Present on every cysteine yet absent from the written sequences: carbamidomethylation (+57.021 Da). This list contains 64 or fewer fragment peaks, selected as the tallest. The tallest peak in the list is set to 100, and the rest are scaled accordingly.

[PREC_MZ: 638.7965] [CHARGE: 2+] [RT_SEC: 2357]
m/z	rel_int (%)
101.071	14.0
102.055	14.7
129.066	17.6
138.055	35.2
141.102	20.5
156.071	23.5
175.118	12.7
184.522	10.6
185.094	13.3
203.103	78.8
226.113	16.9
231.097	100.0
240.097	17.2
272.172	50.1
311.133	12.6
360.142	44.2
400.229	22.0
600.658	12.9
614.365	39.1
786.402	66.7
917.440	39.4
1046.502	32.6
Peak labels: 101.071 = imm(Q), 102.055 = imm(E), 175.118 = y1, 203.103 = a2, 231.097 = b2, 272.172 = y2, 360.142 = b3, 400.229 = y3, 614.365 = y5, 786.402 = y7, 917.440 = y8, 1046.502 = y9
Best hit: TEEMGDTIQPR
Probability: 0.99
PTMs: none
Intensity explained: 74%
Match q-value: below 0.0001
From protein: Beta-lactam resistance factor (fibA, A0A0H2UNZ9)
Protein positions: 145-155
Measured neutral mass: 1275.578 Da
Order not fixed by the main ion series: T1-E2, G5-D6, T7-I8

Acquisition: The biological material was derived from Streptococcus pneumoniae TIGR4. Recorded for this sample: strain: TIGR4; material: purified 70S ribosome; extract: in-gel trypsin digest, three gel slices. The protein sample was treated with trypsin for digestion. Tandem mass spectra were obtained on Q Exactive HF.